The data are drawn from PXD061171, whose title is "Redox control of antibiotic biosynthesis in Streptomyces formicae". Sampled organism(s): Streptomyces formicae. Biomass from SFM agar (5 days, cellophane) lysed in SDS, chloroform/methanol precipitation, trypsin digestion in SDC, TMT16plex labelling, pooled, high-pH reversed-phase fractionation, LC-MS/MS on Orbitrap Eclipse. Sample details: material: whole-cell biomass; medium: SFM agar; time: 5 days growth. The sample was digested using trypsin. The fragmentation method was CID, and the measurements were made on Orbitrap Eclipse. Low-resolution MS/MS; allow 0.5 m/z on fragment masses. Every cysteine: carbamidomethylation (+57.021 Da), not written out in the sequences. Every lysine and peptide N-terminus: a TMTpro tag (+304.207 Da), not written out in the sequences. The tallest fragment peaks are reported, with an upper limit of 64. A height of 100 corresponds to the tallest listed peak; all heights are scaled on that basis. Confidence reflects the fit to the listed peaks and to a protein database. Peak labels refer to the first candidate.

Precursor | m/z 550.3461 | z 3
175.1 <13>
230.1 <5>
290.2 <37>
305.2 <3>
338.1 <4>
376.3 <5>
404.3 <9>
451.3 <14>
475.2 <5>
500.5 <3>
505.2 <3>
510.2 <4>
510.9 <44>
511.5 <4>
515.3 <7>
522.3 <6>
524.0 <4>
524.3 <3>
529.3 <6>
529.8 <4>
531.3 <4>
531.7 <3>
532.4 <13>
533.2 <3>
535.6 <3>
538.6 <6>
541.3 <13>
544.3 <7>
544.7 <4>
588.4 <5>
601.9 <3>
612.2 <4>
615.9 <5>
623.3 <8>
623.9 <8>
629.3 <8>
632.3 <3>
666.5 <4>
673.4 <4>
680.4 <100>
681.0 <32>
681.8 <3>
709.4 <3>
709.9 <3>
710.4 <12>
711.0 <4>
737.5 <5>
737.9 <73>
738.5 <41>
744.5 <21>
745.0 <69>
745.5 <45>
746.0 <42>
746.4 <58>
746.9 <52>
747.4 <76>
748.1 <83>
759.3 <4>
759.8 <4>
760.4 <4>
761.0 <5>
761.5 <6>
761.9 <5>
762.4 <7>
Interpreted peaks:
y1 +R	175.1
y2 +D	290.2
y4 +LE	532.4
y5 +P	629.3
y6^2 +K	531.3
y8^2 +AI	623.3
b1 +V	404.3
b2 +A	475.2
b3 +I	588.4
b4^2 +K	510.9
b6^2 +PL	615.9
b7^2 +E	680.4
b8^2 +D	737.9
a1	376.3
y4 isotope	533.2
What it could be:
#1 VAIKPLEDR: 0.99
Formula: C62[13C]14H131N15[15N]4O20
Calculated monoisotopic mass: 1648.0169 Da
Intensity explained: 32%
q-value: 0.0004
Protein: Co-chaperonin GroES (groES, A0A291QE72)
Protein positions: 8-16
Protein's organism: Streptomyces formicae